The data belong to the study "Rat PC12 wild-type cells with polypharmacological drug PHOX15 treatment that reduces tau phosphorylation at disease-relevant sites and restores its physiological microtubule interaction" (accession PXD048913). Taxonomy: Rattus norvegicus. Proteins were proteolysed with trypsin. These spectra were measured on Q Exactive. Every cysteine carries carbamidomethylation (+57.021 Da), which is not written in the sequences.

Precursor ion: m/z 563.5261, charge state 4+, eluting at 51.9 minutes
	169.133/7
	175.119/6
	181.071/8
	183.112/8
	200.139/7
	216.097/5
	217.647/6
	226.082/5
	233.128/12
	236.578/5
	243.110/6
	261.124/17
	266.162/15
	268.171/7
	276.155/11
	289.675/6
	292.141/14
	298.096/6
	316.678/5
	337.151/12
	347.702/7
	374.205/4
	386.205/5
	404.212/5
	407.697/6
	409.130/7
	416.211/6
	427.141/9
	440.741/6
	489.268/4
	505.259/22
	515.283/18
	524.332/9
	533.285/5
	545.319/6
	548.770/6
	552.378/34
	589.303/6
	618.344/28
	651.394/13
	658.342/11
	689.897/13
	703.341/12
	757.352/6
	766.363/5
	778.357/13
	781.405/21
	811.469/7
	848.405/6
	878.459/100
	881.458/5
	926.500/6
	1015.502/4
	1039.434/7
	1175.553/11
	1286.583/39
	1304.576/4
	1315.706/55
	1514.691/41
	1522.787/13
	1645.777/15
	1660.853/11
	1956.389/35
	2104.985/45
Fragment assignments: 276.155 is y2+; 404.212 is y3+; 505.259 is y4+; 618.344 is y5+; 781.405 is y6+; 878.459 is y7+; 1175.553 is y9+; 1304.576 is y10+; 766.363 is y12++; 1645.777 is y13+; 181.071 is b1+; 2104.985 is b17+; 386.205 is y3-H2O+; 1286.583 is y10-H2O+; 1514.691 is y12-NH3+; 757.352 is y12-H2O++; 292.141 is b2-NH3+; 589.303 is b5-NH3+; 703.341 is b6-NH3+; 416.211 is b7-NH3++; 216.097 is TN internal; 233.128 is PY-CO internal; 243.110 is NQ internal; 261.124 is PY internal; 298.096 is CH internal; 374.205 is PYL internal; 409.130 is ECH-H2O internal; 427.141 is ECH internal
Peptide call: (carb)-HKPVTNQVECHPYLTQEK (moderate)